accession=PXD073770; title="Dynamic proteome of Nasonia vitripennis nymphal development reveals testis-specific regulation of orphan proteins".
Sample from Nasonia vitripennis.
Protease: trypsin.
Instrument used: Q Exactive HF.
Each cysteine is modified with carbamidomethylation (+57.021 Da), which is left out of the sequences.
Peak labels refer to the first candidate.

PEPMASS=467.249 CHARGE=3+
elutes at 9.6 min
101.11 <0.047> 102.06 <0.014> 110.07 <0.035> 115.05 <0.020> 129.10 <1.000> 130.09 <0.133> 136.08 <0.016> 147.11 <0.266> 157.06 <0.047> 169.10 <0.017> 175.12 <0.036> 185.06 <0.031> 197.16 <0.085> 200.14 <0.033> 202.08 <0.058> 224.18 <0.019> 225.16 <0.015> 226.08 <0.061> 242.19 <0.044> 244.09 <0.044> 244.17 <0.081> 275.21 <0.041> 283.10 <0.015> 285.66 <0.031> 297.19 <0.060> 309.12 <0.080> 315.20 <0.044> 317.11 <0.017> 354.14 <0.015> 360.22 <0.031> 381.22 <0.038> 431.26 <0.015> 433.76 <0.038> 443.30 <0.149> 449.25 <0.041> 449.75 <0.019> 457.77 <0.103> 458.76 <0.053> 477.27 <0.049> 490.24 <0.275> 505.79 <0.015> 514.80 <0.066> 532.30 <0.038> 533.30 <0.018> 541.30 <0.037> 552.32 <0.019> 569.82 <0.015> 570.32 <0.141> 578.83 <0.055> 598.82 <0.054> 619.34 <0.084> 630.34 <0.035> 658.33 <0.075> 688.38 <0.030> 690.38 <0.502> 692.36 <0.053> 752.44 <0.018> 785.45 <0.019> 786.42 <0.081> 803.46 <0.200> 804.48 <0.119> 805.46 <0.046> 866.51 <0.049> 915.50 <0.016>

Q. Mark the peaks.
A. 101.11 imm(K) | 102.06 a1 | 110.07 imm(H) | 129.10 y1-H2O | 130.09 y1-NH3 | 136.08 imm(Y) | 147.11 y1 | 226.08 b2-H2O | 244.09 b2 | 283.10 b3-H2O | 354.14 b4-H2O | 381.22 y3 | 449.25 y7-H2O^2+ | 449.75 y7-NH3^2+ | 505.79 y8-H2O^2+ | 514.80 y8^2+ | 569.82 y10-H2O^2+ | 578.83 y10^2+ | 752.44 y6 | 915.50 y7

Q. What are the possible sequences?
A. ENGAIYDKKPHK - 0.99
Likely also present: SNDQSPAKPASPAK (3+, m/z 466.57): 202.08 b2 | 315.20 y3 | 317.11 b3 | 570.32 y6 | 866.51 y9